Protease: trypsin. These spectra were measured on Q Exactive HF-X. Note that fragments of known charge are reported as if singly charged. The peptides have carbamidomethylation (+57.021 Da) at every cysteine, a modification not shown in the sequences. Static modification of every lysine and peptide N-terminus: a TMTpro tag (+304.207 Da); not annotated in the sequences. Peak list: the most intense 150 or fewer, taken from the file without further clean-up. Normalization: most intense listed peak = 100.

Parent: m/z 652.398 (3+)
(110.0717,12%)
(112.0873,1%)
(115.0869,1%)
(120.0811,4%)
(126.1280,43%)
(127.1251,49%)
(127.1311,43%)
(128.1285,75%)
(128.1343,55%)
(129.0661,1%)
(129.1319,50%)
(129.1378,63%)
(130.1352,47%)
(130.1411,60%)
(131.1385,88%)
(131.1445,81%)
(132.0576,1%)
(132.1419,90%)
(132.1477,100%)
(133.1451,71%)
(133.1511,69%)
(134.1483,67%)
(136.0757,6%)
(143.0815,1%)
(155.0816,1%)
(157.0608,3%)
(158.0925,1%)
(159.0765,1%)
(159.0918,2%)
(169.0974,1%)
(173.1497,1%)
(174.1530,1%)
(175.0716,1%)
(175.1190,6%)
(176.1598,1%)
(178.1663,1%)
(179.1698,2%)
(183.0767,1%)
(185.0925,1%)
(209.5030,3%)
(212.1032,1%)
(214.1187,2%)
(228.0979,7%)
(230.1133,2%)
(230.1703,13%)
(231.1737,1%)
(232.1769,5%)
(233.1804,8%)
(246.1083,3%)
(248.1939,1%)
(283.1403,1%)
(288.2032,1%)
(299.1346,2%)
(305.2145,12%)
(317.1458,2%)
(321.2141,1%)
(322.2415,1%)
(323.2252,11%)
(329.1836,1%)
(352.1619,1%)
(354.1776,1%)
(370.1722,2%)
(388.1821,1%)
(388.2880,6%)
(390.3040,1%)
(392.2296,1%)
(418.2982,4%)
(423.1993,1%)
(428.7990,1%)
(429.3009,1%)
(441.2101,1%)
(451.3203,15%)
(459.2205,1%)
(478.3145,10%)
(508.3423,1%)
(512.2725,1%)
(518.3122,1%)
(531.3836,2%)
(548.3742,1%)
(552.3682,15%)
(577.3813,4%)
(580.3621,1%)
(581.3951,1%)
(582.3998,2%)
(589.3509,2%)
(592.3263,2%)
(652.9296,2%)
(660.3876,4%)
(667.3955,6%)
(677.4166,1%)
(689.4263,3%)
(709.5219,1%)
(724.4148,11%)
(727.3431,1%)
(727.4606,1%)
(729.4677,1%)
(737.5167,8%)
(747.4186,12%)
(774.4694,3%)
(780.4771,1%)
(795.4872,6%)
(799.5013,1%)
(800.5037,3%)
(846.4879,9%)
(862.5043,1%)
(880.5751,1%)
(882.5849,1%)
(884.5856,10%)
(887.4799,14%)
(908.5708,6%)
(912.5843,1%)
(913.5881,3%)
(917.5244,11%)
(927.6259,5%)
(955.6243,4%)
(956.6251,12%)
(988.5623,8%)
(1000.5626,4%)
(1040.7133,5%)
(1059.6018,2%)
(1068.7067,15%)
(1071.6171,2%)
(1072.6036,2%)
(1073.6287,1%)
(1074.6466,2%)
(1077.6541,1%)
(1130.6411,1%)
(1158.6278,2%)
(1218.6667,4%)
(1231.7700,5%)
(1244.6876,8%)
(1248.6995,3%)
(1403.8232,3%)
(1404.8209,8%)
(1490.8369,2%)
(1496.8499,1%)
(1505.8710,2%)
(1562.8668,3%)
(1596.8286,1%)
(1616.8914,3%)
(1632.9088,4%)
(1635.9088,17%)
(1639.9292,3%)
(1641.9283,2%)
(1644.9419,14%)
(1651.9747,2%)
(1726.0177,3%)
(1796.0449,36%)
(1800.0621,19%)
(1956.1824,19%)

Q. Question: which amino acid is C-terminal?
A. K, that is, lysine.

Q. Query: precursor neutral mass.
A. In daltons, 1954.172, from (m/z − 1.00728) × 3.

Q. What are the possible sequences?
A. KFAIYGDTK [0.99]

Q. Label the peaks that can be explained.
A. 120.08 [imm. F], 126.13 [reporter ion], 127.13 [reporter ion], 127.13 [reporter ion], 128.13 [reporter ion], 128.13 [reporter ion], 129.13 [reporter ion], 129.14 [reporter ion], 130.14 [reporter ion], 130.14 [reporter ion], 131.14 [reporter ion], 131.14 [reporter ion], 132.14 [reporter ion], 132.15 [reporter ion], 133.15 [reporter ion], 133.15 [reporter ion], 134.15 [reporter ion], 136.08 [imm. Y], 305.21 [whole tag], 451.32 [y1], 478.31 [b3^2], 552.37 [y2], 667.40 [y3], 709.52 [a1], 724.41 [y4], 737.52 [b1], 884.59 [b2], 887.48 [y5], 927.63 [a3], 955.62 [b3], 1000.56 [y6], 1040.71 [a4], 1068.71 [b4], 1218.67 [y8], 1231.77 [b5], 1403.82 [b7]

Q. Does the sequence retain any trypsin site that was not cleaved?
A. After K1; 1 in total.

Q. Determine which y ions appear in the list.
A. y1, y2, y3, y4, y5, y6 and y8.

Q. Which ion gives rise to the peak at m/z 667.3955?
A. The ion y3 accounts for m/z 667.3955: the last 3 residues (DTK), charge 1+.

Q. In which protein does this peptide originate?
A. Tubulin polymerization-promoting protein family member 3 (TPPP3, A0A9F2Q2V2), residues 16 to 24.